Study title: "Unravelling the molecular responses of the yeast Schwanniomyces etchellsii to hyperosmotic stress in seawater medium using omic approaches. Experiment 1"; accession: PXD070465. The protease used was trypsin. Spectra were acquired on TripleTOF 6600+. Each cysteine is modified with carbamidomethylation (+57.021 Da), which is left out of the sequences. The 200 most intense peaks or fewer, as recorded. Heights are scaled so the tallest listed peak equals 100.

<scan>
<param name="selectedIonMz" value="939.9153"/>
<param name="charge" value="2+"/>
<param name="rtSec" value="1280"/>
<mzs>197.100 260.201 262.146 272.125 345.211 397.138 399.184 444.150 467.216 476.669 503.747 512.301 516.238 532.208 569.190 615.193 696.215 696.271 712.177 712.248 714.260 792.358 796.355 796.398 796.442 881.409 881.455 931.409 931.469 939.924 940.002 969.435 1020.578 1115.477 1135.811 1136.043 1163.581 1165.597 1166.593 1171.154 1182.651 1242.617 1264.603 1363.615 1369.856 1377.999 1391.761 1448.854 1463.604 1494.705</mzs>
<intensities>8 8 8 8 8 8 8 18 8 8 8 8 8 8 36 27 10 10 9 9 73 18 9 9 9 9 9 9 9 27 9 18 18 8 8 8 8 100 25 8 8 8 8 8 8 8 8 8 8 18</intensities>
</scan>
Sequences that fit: {"GDDPDDVPVEDVSFASSK": 0.60}
Marked peaks: 615.19 [b6], 714.26 [b7], 931.41 [prec-NH3^2+], 969.44 [y9], 1494.71 [y14]